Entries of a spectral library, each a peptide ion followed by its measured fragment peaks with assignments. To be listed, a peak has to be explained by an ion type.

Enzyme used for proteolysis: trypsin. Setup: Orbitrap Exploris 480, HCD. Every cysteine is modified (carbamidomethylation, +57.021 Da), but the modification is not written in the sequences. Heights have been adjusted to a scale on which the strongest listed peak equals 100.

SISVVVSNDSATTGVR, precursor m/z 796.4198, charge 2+
mass 159.113 | ab 12 | annotation internal SV-CO
mass 171.149 | ab 7 | annotation internal VV-CO
mass 173.129 | ab 37 | annotation a2
mass 175.119 | ab 14 | annotation y1
mass 187.108 | ab 15 | annotation internal SV
mass 199.145 | ab 6 | annotation internal VV
mass 201.124 | ab 24 | annotation b2
mass 268.166 | ab 5 | annotation internal SVV-H2O
mass 270.145 | ab 40 | annotation b3-H2O
mass 286.177 | ab 13 | annotation internal SVV
mass 288.156 | ab 18 | annotation b3
mass 369.214 | ab 38 | annotation b4-H2O
mass 387.225 | ab 12 | annotation b4
mass 458.298 | ab 4 | annotation a5
mass 468.283 | ab 8 | annotation b5-H2O
mass 486.294 | ab 8 | annotation b5
mass 533.306 | ab 4 | annotation y5
mass 604.343 | ab 5 | annotation y6
mass 691.374 | ab 28 | annotation y7
mass 806.401 | ab 12 | annotation y8
mass 920.445 | ab 24 | annotation y9
mass 990.449 | ab 6 | annotation y10-NH3
mass 1007.477 | ab 100 | annotation y10
mass 1088.533 | ab 5 | annotation y11-H2O
mass 1089.525 | ab 6 | annotation y11-NH3
mass 1106.546 | ab 94 | annotation y11
mass 1188.593 | ab 5 | annotation y12-NH3
mass 1205.614 | ab 62 | annotation y12
mass 1304.683 | ab 6 | annotation y13
mass 1391.716 | ab 16 | annotation y14
Reliability: firm

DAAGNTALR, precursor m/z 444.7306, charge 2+
mass 115.087 | ab 4 | annotation internal AA-CO
mass 129.066 | ab 6 | annotation internal AG
mass 143.082 | ab 5 | annotation internal AA
mass 158.093 | ab 3 | annotation y1-NH3
mass 159.077 | ab 98 | annotation a2
mass 175.119 | ab 19 | annotation y1
mass 187.072 | ab 84 | annotation b2
mass 243.109 | ab 3 | annotation internal AGN
mass 258.109 | ab 10 | annotation b3
mass 271.176 | ab 3 | annotation y2-NH3
mass 288.203 | ab 8 | annotation y2
mass 359.241 | ab 11 | annotation y3
mass 460.288 | ab 19 | annotation y4
mass 557.304 | ab 5 | annotation y5-NH3
mass 574.332 | ab 20 | annotation y5
mass 613.342 | ab 4 | annotation y6-H2O
mass 614.326 | ab 12 | annotation y6-NH3
mass 631.353 | ab 100 | annotation y6
mass 685.362 | ab 8 | annotation y7-NH3
mass 702.390 | ab 95 | annotation y7
Reliability: firm

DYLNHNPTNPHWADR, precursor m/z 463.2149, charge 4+
mass 175.119 | ab 28 | annotation y1
mass 181.097 | ab 12 | annotation y3++
mass 251.103 | ab 100 | annotation a2
mass 279.099 | ab 11 | annotation b2
mass 342.664 | ab 12 | annotation y5++
mass 361.184 | ab 13 | annotation y3
mass 391.192 | ab 20 | annotation y6++
mass 530.237 | ab 7 | annotation y4-NH3
mass 547.263 | ab 73 | annotation y4
mass 684.321 | ab 12 | annotation y5
mass 781.374 | ab 33 | annotation y6
mass 895.415 | ab 12 | annotation y7
mass 1093.522 | ab 7 | annotation y9
Reliability: firm